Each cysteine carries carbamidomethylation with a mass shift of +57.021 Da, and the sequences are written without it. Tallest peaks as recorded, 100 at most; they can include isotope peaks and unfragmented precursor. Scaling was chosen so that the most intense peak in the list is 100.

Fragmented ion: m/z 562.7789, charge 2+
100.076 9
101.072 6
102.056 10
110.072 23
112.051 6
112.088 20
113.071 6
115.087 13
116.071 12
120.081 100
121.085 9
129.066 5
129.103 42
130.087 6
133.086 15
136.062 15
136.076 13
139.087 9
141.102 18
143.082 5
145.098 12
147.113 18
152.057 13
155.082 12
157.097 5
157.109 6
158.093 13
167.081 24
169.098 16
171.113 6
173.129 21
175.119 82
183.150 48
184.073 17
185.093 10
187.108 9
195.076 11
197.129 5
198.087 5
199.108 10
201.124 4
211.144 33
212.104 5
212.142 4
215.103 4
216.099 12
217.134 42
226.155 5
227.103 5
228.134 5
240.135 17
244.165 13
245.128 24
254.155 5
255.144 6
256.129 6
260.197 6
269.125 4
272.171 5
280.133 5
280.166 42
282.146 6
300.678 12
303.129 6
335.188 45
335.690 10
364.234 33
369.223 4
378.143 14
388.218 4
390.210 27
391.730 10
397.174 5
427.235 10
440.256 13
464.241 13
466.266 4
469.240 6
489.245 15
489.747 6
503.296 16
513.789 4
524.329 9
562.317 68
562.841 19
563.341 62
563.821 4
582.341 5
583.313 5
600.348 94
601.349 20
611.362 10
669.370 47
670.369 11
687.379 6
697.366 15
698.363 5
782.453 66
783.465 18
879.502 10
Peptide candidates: {"FPLS(ph)PLSQR": "99%"}
Matched intensity: 51% | From protein: NACHT domain-containing protein (NCU08565, Q7SB29) | Protein positions: 1347-1355 | Observed mass: 1123.543 Da
Fragment ions:
- immonium F, 120.081
- y5, 600.348
- y1, 175.119
- y7-H3PO4, 782.453
- PL-CO internal, 183.150
- y6-H3PO4, 669.370
- y6-H3PO4++, 335.188
- a2, 217.134
- PL internal, 211.144
- y3, 390.210
- b2, 245.128
- LS-CO internal, 173.129
- y5 M+1, 601.349
- immonium R-NH3, 112.088
- y4, 503.296
- y8++, 489.245
- PLS(ph) internal, 378.143
- y1-NH3, 158.093
- y8-H3PO4++, 440.256
- y5++, 300.678
- SQ internal, 216.099
- y6-H3PO4 M+1, 670.369
- y6-H3PO4++ M+1, 335.690
- y8-H3PO4, 879.502
- y7-H3PO4++, 391.730
- b4-H3PO4, 427.235
- immonium F M+1, 121.085
- y8++ M+1, 489.747
- immonium Q, 101.072
- y1-H2O, 157.109
- SQ-H2O internal, 198.087
- y5-H2O, 582.341
- LS internal, 201.124
- p-H3PO4++, 513.789

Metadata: This sample is of Neurospora crassa origin. Conditions of this sample: strain: FGSC 2489; genotype: wild type; medium: Vogel's salts, pre-grown on 2% sucrose; treatment: D-xylose; dose: 2 mM; time: 2 minute; extract: IMAC phosphopeptide enrichment. Cleavage enzyme: trypsin. What were the spectra measured on? Q Exactive.